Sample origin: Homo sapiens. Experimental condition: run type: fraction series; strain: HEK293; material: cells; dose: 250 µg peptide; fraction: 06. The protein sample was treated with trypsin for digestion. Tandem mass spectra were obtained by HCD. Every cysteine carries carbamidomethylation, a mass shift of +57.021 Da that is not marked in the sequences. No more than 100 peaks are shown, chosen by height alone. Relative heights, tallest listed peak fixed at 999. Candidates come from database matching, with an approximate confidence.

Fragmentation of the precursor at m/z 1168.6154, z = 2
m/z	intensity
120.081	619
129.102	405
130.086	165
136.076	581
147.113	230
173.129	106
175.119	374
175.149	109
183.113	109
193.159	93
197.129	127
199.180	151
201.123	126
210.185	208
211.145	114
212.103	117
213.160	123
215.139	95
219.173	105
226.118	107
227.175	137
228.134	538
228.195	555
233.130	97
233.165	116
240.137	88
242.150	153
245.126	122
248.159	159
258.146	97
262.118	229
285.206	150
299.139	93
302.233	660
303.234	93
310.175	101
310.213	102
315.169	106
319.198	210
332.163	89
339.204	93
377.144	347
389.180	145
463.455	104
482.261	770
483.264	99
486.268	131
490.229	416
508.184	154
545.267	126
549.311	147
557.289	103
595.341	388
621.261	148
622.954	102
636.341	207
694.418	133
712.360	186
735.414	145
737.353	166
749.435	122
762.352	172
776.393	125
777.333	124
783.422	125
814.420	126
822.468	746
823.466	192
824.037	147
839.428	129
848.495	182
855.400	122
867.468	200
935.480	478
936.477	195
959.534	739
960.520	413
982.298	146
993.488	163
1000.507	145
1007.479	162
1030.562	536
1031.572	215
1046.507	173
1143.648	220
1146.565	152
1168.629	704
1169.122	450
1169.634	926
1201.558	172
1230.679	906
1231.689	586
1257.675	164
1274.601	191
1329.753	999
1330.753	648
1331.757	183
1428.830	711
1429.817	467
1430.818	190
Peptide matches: {"INFDMSSLVVSLAHGAVIYATK": 0.99}
PTMs: none | Theoretical neutral mass: 2335.2246 Da | Mass error: -3.6 ppm | Cleavages seen: 16 of 21 | Protein match: DNA-directed RNA polymerase I subunit RPA1 (POLR1A, O95602) | Precursor neutral mass: 2335.216 Da | Residues whose order the peaks leave open: I1-N2, F3-D4, S6-L8, G15-A16
Peak assignments:
- 120.081: F immonium
- 129.102: y1-H2O+
- 130.086: y1-NH3+
- 136.076: Y immonium
- 147.113: y1+
- 173.129: internal-SL-CO
- 183.113: internal-SL-H2O
- 201.123: internal-SL
- 213.160: internal-LV
- 228.134: b2+
- 248.159: y2+
- 262.118: internal-NF
- 319.198: y3+
- 377.144: internal-NFD
- 482.261: y4+
- 483.264: y4+ iso1
- 490.229: b4+
- 508.184: internal-NFDM
- 595.341: y5+
- 621.261: b5+
- 694.418: y6+
- 777.333: b7-H2O+
- 822.468: y8+
- 823.466: y8+ iso1
- 959.534: y9+
- 1000.507: b19-H2O++
- 1007.479: b9+
- 1030.562: y10+
- 1031.572: y10+ iso1
- 1143.648: y11+
- 1230.679: y12+
- 1231.689: y12+ iso1
- 1329.753: y13+
- 1330.753: y13+ iso1
- 1331.757: y13+ iso2
- 1428.830: y14+